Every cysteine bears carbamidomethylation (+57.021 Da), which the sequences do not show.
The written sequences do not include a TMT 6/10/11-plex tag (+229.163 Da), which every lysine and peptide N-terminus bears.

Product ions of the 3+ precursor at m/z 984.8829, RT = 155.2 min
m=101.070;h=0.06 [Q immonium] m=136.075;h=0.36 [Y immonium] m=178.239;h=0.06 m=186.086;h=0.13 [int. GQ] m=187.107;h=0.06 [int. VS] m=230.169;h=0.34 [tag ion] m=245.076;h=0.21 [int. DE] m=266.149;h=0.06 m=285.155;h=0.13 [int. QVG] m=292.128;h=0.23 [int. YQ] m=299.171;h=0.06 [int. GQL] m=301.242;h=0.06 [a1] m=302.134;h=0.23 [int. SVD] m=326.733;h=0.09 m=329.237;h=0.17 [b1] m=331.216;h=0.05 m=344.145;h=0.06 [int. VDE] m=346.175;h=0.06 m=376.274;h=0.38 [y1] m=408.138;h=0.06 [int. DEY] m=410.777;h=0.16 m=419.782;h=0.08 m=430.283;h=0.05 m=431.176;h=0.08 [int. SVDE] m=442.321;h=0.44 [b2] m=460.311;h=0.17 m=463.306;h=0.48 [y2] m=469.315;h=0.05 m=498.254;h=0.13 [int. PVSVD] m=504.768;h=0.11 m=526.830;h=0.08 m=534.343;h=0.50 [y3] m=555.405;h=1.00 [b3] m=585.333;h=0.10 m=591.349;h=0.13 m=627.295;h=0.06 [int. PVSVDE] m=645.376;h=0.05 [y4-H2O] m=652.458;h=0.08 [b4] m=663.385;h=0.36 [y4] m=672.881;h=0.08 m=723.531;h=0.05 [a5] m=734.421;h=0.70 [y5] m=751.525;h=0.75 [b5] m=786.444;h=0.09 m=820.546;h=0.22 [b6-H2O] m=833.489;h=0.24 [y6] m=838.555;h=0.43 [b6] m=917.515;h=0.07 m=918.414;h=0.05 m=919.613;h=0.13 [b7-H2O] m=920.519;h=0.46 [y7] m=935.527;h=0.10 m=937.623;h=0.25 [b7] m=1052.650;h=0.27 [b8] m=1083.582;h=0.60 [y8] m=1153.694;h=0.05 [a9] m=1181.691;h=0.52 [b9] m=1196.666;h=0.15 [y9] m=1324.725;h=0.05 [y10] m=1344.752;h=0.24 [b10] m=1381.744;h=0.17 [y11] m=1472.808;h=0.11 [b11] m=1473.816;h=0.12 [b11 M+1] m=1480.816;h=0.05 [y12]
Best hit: VILPVSVDEYQVGQLYSVAEASK (confidence 0.99)
Modified residues: only the fixed ones
Calculated monoisotopic mass: 2951.6261 Da
Error: +0.2 ppm
Matched intensity: 87%
Cleavages seen: 22 of 22
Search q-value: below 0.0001
Protein match: Phosphatidylinositol transfer protein alpha isoform (PITPNA, A0ABI8ALP5)
Taxon: Felis catus
Neutral mass: 2951.627 Da
Order taken from the database: none

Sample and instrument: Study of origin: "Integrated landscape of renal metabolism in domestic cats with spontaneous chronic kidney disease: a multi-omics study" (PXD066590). Sample: Felis catus. Recorded for this sample: material: kidney cortex. Proteolysis: trypsin. Which instrument? Orbitrap Fusion Lumos.